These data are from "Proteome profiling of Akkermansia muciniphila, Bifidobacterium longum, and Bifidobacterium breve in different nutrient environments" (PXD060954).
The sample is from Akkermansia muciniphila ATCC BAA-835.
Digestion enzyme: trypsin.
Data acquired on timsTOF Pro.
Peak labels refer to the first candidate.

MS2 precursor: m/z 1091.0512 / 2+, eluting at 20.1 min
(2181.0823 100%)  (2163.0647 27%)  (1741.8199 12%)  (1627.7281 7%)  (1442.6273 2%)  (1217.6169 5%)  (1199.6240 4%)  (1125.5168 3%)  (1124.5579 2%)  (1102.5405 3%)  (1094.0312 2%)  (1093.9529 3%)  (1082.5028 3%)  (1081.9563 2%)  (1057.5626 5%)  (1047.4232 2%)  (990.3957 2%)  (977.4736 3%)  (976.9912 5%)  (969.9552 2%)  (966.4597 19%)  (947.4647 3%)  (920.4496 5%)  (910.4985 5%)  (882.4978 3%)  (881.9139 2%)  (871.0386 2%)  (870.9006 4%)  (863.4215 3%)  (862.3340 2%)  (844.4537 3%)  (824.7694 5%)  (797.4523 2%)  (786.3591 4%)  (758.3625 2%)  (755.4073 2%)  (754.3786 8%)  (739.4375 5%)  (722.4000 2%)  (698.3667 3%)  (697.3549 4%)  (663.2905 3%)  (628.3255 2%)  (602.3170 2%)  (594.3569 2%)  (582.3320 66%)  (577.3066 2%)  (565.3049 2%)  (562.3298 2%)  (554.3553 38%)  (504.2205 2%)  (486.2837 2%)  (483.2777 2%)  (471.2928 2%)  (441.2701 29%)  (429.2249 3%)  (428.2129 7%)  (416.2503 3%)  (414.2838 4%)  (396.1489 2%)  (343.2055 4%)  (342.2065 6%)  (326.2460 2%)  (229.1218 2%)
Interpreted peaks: y6+ 582.3320, y7+ 697.3549, y8+ 754.3786, y10+ 966.4597, y17+ 1627.7281, y19++ 920.4496, y20++ 976.9912, b2+ 229.1218, b3+ 342.2065, b4+ 441.2701, b5+ 554.3553, b7+ 739.4375, b9+ 910.4985, b10+ 1057.5626, y6-NH3+ 565.3049, b7-NH3+ 722.4000, a9+ 882.4978, prec+ 2181.0823
Top hit: DILVIGQGNFGTPDGDPPAAAR (99%)
Modified residues: none
Theoretical neutral mass: 2180.0862 Da
Mass error: +0.8 ppm
Explained intensity: 66%
Protein: DNA topoisomerase (ATP-hydrolyzing) (Amuc_1286, B2URM6)
Position in protein: 98-119
Species: Akkermansia muciniphila
Neutral mass: 2180.088 Da
Residues whose order the peaks leave open: D1-I2, G6-Q7, G8-N9, G11-T12, P13-D14, P17-R22